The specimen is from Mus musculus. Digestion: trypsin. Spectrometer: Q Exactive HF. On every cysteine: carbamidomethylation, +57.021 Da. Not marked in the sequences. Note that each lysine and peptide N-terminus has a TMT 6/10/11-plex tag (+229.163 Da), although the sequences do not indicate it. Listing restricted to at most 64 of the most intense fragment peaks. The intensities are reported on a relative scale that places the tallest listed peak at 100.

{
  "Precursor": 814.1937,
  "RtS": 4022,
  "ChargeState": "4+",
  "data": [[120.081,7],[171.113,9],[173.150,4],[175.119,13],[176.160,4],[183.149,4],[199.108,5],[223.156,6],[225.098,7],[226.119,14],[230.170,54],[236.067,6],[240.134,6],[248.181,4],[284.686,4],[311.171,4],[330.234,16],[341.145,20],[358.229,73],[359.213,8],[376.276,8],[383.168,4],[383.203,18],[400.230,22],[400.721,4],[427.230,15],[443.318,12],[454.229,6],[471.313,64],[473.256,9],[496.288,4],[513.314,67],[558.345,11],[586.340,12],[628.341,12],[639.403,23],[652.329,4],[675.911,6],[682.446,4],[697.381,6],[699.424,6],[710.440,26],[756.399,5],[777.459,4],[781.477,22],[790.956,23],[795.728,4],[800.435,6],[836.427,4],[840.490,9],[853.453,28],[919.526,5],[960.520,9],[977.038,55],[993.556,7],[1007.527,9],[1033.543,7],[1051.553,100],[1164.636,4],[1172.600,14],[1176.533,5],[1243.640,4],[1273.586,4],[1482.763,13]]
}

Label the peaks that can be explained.
- y1, 175.119
- y3, 400.230
- y4, 513.314
- y5, 628.341
- y6, 756.399
- y7, 853.453
- y7++, 427.230
- y9, 1051.553
- y10, 1164.636
- b1, 358.229
- b2, 471.313
- b4, 639.403
- b5, 710.440
- b6, 781.477
- b8, 993.556
- b9++, 675.911
- b11++, 790.956
- b12++, 840.490
- b14++, 919.526
- b15++, 977.038
- b16+++, 697.381
- y3-NH3, 383.203
- y4-NH3, 496.288
- y7-NH3, 836.427
- y9-H2O, 1033.543
- a1, 330.234
- a2, 443.318
- a5, 682.446
- internal-PT-CO, 171.113
- internal-PT, 199.108
- internal-PQ, 226.119
- internal-PAA, 240.134
- internal-PAAA, 311.171
- internal-PQD, 341.145
- internal-PQDL, 454.229
- internal-PTPQDL, 652.329
- internal-PDKTE, 800.435
- intact tag, 230.170

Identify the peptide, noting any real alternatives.
QLPAAAPDKTEVTGDHIPTPQDLPQR
Confidence: 99%

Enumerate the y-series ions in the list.
y1, y3, y4, y5, y6, y7, y9 and y10.

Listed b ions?
b1, b2, b4, b5, b6, b8, b9, b11, b12, b14, b15 and b16.

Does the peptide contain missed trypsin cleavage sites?
1 missed, following K9.

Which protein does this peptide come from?
cAMP-regulated phosphoprotein 19 (Arpp19, P56212), residues 76 to 101.